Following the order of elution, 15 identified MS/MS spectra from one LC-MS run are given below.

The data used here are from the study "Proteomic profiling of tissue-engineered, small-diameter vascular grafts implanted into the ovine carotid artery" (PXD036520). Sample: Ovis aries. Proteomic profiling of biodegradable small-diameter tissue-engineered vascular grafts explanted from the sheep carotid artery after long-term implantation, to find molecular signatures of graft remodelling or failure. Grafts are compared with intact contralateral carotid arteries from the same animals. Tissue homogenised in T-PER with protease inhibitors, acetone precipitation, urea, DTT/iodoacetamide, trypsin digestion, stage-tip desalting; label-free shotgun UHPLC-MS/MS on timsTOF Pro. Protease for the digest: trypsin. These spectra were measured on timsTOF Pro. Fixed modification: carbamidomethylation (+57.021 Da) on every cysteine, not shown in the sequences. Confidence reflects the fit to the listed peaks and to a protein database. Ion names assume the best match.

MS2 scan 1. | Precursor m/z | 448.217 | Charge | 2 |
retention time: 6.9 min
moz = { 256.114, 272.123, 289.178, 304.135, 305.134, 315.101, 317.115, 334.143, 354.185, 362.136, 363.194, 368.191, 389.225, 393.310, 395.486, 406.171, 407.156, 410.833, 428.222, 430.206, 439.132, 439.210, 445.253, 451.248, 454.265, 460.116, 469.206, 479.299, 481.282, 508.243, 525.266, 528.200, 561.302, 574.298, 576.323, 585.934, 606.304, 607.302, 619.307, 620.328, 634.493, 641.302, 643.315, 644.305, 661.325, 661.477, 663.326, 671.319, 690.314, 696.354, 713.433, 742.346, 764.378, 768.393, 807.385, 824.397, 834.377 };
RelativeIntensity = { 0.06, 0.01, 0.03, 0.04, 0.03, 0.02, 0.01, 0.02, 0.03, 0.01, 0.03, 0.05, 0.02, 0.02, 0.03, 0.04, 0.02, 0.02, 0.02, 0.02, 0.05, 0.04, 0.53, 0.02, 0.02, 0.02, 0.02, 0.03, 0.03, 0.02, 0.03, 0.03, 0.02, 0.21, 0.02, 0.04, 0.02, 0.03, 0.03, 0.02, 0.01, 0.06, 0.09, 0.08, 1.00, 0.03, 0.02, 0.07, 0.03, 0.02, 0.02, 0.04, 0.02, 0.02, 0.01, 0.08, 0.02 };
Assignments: y4 445.25 | y5 574.30 | y6 661.33 | y7 824.40 | y4-NH3 428.22 | y6-H2O 643.32 | y6-NH3 644.31 | b3-H2O 304.14 | prec-H2O^2 439.21
Ranked matches:
#1 AYSEGVNR 0.99
Cleavages seen: 4 of 7

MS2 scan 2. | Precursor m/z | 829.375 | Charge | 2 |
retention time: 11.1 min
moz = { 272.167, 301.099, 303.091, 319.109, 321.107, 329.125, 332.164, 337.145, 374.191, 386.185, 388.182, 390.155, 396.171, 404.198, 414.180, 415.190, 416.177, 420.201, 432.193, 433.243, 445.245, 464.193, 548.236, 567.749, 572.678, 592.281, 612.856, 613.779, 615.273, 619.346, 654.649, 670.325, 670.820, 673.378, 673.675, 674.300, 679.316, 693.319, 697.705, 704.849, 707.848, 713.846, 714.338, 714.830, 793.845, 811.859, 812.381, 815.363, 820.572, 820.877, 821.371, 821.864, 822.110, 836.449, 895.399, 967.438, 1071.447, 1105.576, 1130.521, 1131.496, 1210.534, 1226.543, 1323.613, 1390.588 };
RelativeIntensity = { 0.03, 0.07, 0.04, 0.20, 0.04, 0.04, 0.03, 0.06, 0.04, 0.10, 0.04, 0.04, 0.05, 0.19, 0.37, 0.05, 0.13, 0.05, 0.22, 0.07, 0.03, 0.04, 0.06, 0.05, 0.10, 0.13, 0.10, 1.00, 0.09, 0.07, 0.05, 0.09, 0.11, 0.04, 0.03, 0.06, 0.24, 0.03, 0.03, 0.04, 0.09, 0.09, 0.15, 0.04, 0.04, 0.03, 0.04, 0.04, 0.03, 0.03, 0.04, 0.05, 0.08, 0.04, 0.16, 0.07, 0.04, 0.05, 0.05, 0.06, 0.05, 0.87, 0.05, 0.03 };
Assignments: y3 464.19 | y4 592.28 | y5 679.32 | y7 895.40 | y10 1226.54 | y10^2 613.78 | y11^2 670.33 | y12^2 713.85 | y13^2 793.85 | b3 319.11 | b4 432.19 | b12 1323.61 | b3-H2O 301.10 | b4-H2O 414.18 | b6-H2O 674.30 | a4 404.20 | internal-PYA 332.16 | internal-LPYA 445.25 | internal-PYASE 548.24
Ranked matches:
#1 ACSLPYASESKECR 0.99
Cleavages seen: 9 of 13

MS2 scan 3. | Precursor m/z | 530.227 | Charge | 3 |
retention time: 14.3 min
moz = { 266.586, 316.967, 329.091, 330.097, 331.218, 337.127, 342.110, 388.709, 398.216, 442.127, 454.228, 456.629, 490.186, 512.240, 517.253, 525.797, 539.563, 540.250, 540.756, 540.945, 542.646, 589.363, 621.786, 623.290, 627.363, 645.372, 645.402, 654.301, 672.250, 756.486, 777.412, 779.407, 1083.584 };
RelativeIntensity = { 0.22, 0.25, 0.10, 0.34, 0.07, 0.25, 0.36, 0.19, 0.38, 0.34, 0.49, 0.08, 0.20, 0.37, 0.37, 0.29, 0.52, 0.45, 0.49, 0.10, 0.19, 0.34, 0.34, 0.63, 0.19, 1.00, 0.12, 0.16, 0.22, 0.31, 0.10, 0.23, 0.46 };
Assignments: y6 645.37 | y7^2 388.71 | y8^2 454.23 | y10^2 540.25 | y11^2 621.79 | y6-H2O 627.36 | b3-H2O 329.09 | y10^2 iso1 540.76
Ranked matches:
#1 EGCYGDMMGKEGVR 0.90
Cleavages seen: 5 of 13

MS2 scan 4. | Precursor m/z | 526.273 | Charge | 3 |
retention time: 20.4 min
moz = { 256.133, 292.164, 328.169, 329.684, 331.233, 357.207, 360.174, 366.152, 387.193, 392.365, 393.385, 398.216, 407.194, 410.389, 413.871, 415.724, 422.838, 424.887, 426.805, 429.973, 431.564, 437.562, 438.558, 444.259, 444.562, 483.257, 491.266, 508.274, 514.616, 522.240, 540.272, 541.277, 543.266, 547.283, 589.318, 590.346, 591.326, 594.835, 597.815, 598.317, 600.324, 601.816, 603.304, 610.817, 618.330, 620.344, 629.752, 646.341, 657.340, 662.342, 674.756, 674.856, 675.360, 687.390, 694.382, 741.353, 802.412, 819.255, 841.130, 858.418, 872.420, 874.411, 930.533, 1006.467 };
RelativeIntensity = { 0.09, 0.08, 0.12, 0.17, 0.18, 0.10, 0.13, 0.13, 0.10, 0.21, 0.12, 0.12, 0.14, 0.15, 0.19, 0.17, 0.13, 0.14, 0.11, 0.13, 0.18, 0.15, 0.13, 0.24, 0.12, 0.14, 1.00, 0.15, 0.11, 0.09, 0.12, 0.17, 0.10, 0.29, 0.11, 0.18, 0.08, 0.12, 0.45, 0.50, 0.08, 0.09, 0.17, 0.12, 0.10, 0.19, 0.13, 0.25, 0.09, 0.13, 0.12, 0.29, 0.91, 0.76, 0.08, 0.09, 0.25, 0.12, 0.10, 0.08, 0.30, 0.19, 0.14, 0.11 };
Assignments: y3 331.23 | y4 491.27 | y6 687.39 | y7 802.41 | y9^2 547.28 | y10^2 597.82 | y11^2 646.34 | y12^2 674.86 | y13^3 483.26 | b8-H2O 872.42 | internal-YKD 407.19 | y10^2 iso1 598.32
Ranked matches:
#1 EVGPTYKDPVCLAK 0.99
Cleavages seen: 9 of 13

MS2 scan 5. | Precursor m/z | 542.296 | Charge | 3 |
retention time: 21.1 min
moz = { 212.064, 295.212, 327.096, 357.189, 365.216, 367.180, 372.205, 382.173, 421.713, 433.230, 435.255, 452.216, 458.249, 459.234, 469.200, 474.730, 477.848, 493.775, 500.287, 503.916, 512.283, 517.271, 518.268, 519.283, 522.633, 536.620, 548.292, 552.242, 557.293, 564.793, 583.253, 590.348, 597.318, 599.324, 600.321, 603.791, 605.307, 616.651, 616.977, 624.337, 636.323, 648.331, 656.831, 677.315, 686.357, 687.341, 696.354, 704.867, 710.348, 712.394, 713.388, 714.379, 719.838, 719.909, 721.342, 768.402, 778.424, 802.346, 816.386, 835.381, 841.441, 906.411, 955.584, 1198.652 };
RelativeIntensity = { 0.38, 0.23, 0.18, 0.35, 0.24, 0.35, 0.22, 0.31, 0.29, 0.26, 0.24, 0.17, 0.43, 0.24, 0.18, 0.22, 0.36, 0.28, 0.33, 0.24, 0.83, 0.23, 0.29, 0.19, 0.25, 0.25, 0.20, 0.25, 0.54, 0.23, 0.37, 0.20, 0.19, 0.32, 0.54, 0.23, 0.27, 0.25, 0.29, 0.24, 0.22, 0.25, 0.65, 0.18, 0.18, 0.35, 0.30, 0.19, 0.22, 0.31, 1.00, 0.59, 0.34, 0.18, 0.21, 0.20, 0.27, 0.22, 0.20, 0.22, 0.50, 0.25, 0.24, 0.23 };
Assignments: y3 365.22 | y4 512.28 | y5 599.32 | y6 712.39 | y7 841.44 | y11^2 656.83 | b10^2 557.29 | y12-NH3^2 704.87 | y13-H2O^2 768.40 | b3-H2O 295.21 | b10-H2O^2 548.29 | prec-NH3^3 536.62 | internal-SFF 382.17
Ranked matches:
#1 AKLDNNKELSFFAK 0.90
Cleavages seen: 6 of 13

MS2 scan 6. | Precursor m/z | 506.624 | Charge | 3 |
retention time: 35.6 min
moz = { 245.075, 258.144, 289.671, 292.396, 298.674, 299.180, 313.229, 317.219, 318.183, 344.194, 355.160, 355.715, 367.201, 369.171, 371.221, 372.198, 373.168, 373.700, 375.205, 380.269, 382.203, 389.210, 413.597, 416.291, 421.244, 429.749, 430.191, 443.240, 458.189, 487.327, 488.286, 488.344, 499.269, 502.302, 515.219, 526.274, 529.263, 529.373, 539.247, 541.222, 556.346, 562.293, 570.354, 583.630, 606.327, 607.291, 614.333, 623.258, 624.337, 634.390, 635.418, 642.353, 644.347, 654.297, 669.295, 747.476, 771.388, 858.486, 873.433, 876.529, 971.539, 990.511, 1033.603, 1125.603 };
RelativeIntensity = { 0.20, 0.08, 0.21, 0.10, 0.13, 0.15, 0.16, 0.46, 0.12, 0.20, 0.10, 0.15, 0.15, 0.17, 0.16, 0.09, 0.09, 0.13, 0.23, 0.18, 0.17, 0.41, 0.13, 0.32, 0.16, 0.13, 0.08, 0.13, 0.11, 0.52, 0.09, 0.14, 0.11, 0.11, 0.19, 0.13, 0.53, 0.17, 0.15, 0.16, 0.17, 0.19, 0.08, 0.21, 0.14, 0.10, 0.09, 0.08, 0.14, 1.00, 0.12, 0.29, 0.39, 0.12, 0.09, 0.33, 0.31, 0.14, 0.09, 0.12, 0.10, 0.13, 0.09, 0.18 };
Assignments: y3 317.22 | y4 416.29 | y5 487.33 | y6 634.39 | y7 747.48 | y8 876.53 | b6 642.35 | b7 771.39 | b6-H2O 624.34 | internal-FAV 318.18 | internal-FAVG 375.21 | internal-KDEG 430.19
Ranked matches:
#1 LKDEGVELFAVGIK 0.90
Cleavages seen: 6 of 13

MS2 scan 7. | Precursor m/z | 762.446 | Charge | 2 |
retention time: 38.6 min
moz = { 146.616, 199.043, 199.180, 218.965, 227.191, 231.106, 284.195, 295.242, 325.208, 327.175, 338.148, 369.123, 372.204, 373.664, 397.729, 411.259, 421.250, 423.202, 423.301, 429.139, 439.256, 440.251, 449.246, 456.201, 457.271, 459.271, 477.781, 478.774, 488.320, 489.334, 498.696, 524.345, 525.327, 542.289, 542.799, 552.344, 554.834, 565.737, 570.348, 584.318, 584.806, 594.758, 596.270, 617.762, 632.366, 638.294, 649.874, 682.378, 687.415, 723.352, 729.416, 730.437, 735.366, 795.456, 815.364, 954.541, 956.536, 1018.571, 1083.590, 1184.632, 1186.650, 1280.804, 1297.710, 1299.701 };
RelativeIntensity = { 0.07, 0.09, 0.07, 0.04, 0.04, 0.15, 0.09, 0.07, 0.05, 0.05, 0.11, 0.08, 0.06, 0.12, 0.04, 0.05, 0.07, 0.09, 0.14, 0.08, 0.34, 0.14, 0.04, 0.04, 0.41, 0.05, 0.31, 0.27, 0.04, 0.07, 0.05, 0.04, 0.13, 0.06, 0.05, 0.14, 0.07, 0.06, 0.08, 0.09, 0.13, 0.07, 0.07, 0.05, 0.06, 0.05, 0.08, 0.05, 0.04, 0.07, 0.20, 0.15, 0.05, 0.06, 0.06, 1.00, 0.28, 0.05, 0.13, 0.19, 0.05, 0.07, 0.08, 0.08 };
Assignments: y4 488.32 | y6 632.37 | y7 729.42 | y9 954.54 | y9^2 477.78 | y10 1083.59 | y10^2 542.29 | y11 1184.63 | y12 1297.71 | b5 570.35 | b7 795.46 | b4-H2O 423.30 | b5-H2O 552.34 | b10-H2O 1018.57 | a2 199.18
Ranked matches:
#1 LLITEPQPGSLLSR 0.99
Cleavages seen: 7 of 13

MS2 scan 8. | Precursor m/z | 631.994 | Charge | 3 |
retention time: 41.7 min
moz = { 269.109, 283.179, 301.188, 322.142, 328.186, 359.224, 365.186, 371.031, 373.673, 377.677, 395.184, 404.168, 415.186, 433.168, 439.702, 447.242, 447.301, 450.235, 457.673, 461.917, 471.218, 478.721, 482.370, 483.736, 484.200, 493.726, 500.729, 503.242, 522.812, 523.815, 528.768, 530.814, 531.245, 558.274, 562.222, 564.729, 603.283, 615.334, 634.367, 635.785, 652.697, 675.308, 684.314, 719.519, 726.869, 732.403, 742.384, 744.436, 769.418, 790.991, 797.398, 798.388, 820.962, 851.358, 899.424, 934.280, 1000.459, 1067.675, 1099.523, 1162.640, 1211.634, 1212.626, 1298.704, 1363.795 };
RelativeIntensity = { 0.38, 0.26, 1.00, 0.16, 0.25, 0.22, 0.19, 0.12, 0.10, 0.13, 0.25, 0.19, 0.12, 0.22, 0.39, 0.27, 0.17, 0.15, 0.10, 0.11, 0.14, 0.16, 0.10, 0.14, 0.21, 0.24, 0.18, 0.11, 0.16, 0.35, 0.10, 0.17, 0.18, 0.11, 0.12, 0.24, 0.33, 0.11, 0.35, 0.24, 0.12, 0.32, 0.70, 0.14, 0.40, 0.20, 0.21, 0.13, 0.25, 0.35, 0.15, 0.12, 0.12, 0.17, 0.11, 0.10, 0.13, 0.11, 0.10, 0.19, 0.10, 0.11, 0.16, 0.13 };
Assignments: y3 301.19 | y9^2 522.81 | b2 269.11 | b4 531.25 | b11^2 684.31 | b13^2 797.40 | y3-H2O 283.18 | b11-H2O^2 675.31 | a3 404.17 | a4 503.24 | internal-DVL 328.19
Ranked matches:
#1 HMYVFGDFRDVLIPGK 0.90
Cleavages seen: 5 of 15

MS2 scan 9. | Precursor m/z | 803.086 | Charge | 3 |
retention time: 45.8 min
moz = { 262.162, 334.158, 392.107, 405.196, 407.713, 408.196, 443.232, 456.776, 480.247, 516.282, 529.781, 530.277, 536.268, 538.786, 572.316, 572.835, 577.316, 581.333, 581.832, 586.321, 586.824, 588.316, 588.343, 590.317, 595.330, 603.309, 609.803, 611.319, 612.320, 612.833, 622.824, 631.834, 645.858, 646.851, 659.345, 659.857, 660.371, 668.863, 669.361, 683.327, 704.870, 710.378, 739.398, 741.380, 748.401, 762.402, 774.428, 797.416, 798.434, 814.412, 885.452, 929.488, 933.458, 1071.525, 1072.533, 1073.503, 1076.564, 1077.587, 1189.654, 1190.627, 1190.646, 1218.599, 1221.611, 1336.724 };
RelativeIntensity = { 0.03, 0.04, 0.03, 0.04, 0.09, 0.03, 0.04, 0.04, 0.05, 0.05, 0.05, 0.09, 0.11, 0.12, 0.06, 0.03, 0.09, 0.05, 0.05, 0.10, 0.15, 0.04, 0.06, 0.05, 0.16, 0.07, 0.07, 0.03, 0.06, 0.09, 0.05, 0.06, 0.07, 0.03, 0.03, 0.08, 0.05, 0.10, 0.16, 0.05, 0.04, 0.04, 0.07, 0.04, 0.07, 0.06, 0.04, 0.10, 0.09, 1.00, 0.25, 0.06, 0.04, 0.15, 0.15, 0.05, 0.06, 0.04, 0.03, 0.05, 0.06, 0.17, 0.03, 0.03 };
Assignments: y5 588.32 | y7 814.41 | y7^2 407.71 | y8 885.45 | y8^2 443.23 | y9 1071.53 | y9^2 536.27 | y10 1218.60 | y10^2 609.80 | b8 929.49 | b9 1076.56 | b9^2 538.79 | b10 1189.65 | b10^2 595.33 | b11 1336.72 | b11^2 668.86 | b13^2 797.42 | b9-H2O^2 529.78 | b9-NH3^2 530.28 | b10-H2O^2 586.32 | b10-NH3^2 586.82 | b11-H2O^2 659.86 | internal-FW 334.16 | internal-FWA 405.20 | y9 iso1 1072.53
Ranked matches:
#1 ESKKEDLVFIFWAPECAPLK 0.90
Cleavages seen: 7 of 19

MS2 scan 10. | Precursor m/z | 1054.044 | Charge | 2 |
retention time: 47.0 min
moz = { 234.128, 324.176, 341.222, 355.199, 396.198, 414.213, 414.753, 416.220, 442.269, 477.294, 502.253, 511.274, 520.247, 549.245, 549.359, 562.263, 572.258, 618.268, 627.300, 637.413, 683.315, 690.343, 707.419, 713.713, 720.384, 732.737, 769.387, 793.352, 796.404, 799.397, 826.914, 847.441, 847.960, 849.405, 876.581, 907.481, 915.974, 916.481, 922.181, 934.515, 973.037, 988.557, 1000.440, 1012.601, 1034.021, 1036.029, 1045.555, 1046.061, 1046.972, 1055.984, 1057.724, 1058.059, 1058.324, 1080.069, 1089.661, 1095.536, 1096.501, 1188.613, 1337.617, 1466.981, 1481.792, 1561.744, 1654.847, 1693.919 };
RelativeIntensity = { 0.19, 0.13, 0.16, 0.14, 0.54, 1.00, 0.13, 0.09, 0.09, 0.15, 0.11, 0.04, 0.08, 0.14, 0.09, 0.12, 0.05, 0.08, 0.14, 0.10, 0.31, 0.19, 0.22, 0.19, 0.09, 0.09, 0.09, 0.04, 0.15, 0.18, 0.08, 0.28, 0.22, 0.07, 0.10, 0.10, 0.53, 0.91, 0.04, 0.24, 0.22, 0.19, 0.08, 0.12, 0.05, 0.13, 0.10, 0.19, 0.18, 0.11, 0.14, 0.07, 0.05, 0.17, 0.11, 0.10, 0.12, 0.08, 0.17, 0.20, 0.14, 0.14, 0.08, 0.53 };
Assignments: y8 1012.60 | y13 1481.79 | y15^2 847.44 | y16^2 915.97 | b3 414.21 | b4 511.27 | b6 683.32 | b7 796.40 | b3-H2O 396.20 | internal-GLPS 355.20 | y16^2 iso1 916.48
Ranked matches:
#1 YLHPDGLPSDYTISILFR 0.90
Cleavages seen: 7 of 17

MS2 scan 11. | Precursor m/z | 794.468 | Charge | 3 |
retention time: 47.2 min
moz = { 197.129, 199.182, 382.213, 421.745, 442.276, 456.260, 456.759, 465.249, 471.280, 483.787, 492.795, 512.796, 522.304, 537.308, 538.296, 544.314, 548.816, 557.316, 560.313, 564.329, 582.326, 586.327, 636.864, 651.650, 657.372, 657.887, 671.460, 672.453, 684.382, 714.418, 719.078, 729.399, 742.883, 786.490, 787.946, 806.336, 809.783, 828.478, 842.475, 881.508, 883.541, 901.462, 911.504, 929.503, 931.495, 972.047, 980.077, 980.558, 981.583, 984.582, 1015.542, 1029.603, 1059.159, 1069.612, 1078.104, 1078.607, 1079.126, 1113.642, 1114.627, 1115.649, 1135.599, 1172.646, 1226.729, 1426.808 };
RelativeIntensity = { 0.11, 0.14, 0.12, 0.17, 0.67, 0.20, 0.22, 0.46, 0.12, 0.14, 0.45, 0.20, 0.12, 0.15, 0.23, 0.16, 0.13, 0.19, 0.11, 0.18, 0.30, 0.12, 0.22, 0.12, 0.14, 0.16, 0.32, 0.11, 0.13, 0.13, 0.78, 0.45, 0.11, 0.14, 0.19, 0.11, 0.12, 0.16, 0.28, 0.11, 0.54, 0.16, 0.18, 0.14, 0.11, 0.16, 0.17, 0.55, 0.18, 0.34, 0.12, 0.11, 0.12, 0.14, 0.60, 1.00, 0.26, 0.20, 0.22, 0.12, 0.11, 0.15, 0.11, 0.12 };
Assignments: y6 671.46 | y7 786.49 | y8 883.54 | y8^2 442.28 | y9 984.58 | y9^2 492.80 | y10 1113.64 | y10^2 557.32 | y11 1226.73 | y12^2 657.37 | y13 1426.81 | y19^2 1029.60 | y20^2 1078.10 | y20^3 719.08 | y9-H2O^2 483.79 | y10-NH3^2 548.82 | y15-NH3^2 828.48 | y20-NH3^2 1069.61 | a2 199.18 | internal-PVGQ 382.21 | internal-PVGQTV 582.33 | y20^2 iso1 1078.61
Ranked matches:
#1 LLPVGQTVFISIETPDGVLVKR 0.90
Cleavages seen: 10 of 21

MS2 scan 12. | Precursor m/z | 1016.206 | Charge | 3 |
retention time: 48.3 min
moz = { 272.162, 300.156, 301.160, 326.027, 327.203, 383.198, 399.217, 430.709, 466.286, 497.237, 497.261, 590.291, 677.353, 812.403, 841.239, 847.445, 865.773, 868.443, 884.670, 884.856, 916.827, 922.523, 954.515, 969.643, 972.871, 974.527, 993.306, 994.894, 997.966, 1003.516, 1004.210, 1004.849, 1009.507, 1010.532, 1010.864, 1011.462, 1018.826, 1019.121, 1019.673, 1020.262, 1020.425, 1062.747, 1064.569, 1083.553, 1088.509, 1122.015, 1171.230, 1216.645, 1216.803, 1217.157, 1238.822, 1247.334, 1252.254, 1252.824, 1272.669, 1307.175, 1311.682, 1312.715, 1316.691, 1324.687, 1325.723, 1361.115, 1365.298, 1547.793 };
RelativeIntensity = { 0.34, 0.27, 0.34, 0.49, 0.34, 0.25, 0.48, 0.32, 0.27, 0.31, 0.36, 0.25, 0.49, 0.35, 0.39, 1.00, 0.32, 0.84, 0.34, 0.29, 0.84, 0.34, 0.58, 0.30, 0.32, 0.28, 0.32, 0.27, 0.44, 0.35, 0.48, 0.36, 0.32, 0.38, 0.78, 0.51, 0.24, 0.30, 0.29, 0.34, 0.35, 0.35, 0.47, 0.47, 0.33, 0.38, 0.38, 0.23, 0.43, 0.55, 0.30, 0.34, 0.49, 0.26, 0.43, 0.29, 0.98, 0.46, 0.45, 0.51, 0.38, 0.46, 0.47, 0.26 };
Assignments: y11 1311.68 | y15^2 847.45 | y21^2 1217.16 | y23^2 1324.69 | b3 300.16 | b4 399.22 | b8 812.40 | b11 1216.65 | b12^2 677.35 | b16^2 868.44 | y22-NH3^2 1272.67 | b14-H2O 1547.79 | b19-NH3^2 1009.51 | a3 272.16 | prec-NH3^3 1010.53 | prec-NH3^3 iso1 1010.86
Ranked matches:
#1 DALVSQPTKYLHPDGLPSDYTISILFR 0.90
Cleavages seen: 7 of 26

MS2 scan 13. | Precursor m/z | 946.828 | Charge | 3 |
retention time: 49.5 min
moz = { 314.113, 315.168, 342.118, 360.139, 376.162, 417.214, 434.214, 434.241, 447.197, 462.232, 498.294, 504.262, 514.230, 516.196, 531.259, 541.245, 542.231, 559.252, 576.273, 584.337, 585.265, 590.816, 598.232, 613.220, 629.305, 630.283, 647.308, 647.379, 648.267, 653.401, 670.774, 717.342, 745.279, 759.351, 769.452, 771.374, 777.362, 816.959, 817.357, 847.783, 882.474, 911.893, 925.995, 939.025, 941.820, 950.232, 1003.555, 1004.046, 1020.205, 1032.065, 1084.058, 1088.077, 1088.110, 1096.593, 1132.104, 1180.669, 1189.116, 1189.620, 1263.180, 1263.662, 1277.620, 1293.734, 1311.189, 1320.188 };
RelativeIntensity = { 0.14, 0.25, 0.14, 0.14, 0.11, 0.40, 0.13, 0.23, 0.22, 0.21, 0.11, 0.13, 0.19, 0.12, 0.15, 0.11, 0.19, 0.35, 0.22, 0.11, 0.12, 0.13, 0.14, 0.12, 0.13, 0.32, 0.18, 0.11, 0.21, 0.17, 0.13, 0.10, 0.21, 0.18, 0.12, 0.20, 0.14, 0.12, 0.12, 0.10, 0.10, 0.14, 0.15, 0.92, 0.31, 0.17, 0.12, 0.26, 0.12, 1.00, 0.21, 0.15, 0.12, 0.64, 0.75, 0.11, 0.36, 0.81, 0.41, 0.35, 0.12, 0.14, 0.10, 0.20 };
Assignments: y6 653.40 | y8^2 498.29 | y10 1180.67 | y11 1293.73 | y11^2 647.38 | y13^2 769.45 | y16^2 939.03 | y17^2 1003.56 | y18^2 1032.07 | y19^2 1096.59 | y20^2 1132.10 | y21^2 1189.12 | b3 315.17 | b4 462.23 | b5 576.27 | b6 647.31 | y19-NH3^2 1088.08 | b5-NH3 559.25 | b6-H2O 629.31 | b6-NH3 630.28 | a4 434.24 | internal-NFN 376.16 | internal-NFNA 447.20 | y21^2 iso1 1189.62
Ranked matches:
#1 SLNFNAEGEPELLMLANWRPAQPLK 0.99
Cleavages seen: 12 of 24

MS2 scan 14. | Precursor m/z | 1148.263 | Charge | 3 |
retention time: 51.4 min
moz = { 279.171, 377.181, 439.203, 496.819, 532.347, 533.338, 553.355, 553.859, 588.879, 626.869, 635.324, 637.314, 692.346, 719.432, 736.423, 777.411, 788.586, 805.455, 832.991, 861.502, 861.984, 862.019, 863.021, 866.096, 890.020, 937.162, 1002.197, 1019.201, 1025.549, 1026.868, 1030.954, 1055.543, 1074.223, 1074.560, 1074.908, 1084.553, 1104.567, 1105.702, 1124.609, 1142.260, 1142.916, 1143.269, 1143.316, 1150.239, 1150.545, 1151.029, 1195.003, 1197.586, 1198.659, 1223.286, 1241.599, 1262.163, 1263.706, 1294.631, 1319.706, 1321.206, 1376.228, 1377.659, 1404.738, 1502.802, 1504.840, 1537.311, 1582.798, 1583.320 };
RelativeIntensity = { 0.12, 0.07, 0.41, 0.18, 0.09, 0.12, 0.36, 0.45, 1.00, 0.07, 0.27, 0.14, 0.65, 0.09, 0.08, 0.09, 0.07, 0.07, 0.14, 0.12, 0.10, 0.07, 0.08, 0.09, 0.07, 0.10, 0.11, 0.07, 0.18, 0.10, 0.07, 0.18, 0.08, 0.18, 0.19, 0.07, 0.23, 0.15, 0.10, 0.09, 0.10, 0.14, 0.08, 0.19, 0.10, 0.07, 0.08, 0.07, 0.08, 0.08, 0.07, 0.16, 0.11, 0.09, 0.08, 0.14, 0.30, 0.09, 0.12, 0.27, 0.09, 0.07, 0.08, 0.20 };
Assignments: y2 279.17 | y3 439.20 | y5 635.32 | y6 692.35 | b9^2 496.82 | b10 1105.70 | b10^2 553.36 | b11^2 588.88 | b15^2 832.99 | b16^2 861.50 | b17^2 890.02 | b21^2 1124.61 | b24^2 1262.16 | b26^2 1376.23 | b27^2 1404.74 | b29^2 1502.80 | b30^2 1582.80 | prec-H2O^3 1142.26 | b10^2 iso1 553.86
Ranked matches:
#1 KAVRLPIVDIAPYDIGGPDQEFGADIGPVCFL 0.90
Cleavages seen: 12 of 31

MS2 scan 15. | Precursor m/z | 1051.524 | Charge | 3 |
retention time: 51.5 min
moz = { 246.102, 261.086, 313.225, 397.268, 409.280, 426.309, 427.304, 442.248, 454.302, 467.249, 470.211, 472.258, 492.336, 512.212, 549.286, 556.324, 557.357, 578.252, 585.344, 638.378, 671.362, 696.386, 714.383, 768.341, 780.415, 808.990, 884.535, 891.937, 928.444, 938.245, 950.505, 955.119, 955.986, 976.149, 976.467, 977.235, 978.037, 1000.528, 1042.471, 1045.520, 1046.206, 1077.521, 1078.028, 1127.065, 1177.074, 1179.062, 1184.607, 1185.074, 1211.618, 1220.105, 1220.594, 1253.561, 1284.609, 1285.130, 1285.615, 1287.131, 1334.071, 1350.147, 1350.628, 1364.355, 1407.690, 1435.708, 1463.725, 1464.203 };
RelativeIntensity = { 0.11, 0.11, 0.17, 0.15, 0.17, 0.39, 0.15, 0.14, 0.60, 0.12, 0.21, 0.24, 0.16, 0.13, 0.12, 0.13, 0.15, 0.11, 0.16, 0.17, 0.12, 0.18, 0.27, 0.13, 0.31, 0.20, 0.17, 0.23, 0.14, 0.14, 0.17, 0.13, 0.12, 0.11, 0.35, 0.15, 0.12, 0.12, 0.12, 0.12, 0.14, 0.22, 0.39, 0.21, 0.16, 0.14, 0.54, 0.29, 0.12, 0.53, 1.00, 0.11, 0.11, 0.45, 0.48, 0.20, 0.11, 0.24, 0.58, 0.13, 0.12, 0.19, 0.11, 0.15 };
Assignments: y6 780.42 | y8 950.51 | y9^2 549.29 | y10 1184.61 | y17^2 955.99 | y19^2 1077.52 | y20^2 1127.07 | y22^2 1220.11 | y23^2 1284.61 | y24^2 1350.15 | y27^2 1463.73 | b5 454.30 | b6 585.34 | b7 714.38 | y8-NH3^2 467.25 | b7-H2O 696.39 | a5 426.31 | prec-H2O^3 1045.52 | y19^2 iso1 1078.03
Ranked matches:
#1 LLGGLMEADVNEEGVQEALSFAVSEFNKR 0.90
Cleavages seen: 11 of 28